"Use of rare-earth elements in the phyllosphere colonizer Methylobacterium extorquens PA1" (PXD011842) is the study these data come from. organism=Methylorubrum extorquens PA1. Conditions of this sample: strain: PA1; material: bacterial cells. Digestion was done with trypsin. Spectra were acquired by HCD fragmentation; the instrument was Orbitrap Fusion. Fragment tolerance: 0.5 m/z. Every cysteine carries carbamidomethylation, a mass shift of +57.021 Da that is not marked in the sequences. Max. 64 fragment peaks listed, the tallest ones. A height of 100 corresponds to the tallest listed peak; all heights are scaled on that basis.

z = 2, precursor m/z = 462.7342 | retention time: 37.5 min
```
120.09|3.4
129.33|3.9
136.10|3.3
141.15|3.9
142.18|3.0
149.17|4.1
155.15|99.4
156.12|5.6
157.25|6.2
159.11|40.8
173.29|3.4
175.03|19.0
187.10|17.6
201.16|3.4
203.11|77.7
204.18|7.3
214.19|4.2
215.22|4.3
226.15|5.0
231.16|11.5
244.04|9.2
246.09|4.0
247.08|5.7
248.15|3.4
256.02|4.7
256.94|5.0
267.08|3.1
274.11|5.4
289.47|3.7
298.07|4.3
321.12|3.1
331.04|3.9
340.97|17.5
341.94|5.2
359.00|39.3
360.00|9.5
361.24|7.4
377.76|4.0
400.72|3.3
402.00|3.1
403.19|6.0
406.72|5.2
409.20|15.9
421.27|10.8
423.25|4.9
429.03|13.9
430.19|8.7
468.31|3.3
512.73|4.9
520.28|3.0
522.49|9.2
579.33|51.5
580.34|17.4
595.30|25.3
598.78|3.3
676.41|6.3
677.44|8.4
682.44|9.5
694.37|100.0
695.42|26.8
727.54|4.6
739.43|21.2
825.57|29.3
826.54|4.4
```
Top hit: VMDGTFVR - 99%
Formula: C40H65N11O12S
Precursor mass error: +0.4 ppm
Matched intensity: 45%
Backbone bonds with an ion: 7 of 7
Measured neutral mass: 923.454 Da
Residues the ladder does not order: none
Labelled peaks:
- 694.37: y6
- 203.11: a2
- 579.33: y5
- 825.57: y7
- 695.42: y6 M+1
- 175.03: y1
- 580.34: y5 M+1
- 231.16: b2
- 421.27: y3
- 522.49: y4
- 677.44: y6-17
- 676.41: y6-18
- 403.19: b4
- 274.11: y2
- 826.54: y7 M+1
- 120.09: imm(F)